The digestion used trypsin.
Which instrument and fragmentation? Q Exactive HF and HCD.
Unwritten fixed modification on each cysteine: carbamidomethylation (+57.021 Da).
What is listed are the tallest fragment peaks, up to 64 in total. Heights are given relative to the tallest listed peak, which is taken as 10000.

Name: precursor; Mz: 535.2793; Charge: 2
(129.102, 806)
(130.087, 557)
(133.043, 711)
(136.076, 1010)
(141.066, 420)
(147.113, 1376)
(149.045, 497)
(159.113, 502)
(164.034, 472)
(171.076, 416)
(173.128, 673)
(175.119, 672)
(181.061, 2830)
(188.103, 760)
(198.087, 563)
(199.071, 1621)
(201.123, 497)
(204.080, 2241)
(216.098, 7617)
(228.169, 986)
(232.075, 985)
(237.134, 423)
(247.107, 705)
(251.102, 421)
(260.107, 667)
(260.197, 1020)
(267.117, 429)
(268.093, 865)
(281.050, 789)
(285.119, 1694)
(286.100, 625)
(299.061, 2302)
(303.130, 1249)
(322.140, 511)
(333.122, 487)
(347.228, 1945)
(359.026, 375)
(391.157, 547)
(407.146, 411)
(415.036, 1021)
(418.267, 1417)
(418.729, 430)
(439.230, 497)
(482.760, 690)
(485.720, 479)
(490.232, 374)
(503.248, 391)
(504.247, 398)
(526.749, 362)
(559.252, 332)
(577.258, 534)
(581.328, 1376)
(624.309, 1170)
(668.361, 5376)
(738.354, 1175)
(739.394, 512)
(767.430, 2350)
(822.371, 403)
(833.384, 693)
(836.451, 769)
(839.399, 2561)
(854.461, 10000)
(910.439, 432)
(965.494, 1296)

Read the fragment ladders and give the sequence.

Converting the precursor at m/z 535.2793 (2+) to neutral mass gives 1068.544 Da.

y ladder (C-terminus first), start = water + proton (19.018):
y1 147.113: +128.095 = K
y2 260.197: +113.084 = L/I
y3 347.228: +87.031 = S
y4 418.267: +71.039 = A
y5 581.328: +163.061 = Y
y6 668.361: +87.033 = S
y7 767.430: +99.069 = V
y8 854.461: +87.031 = S
What is left from the last y ion to MH+: 215.09 = a gap, perhaps N + T, or Q + S

b ions: N-terminus first, starting mass one proton (1.007):
b2 216.098: +215.091 = a gap, perhaps N + T, or Q + S
b3 303.130: +87.032 = S

These steps get as far as [gap 215.091]SVSYASLK, leaving the gaps open. L is written for L/I.

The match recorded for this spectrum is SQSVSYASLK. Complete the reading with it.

- SQ: calculated 215.091, observed 215.091
Total: 1068.545 Da calculated, 1068.544 Da from the precursor.

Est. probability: 0.99
Annotated peaks:
129.102 → y1-H2O
130.087 → y1-NH3
136.076 → imm. Y
147.113 → y1
173.128 → int(SL-CO)
188.103 → a2
198.087 → b2-H2O
199.071 → b2-NH3
201.123 → int(SL)
216.098 → b2
251.102 → int(SY)
260.197 → y2
285.119 → b3-H2O
286.100 → b3-NH3
303.130 → b3
322.140 → int(SYA)
347.228 → y3
418.267 → y4
418.729 → y8-H2O 2+
482.760 → y9-H2O 2+
581.328 → y5
668.361 → y6
767.430 → y7
836.451 → y8-H2O
854.461 → y8
965.494 → y9-NH3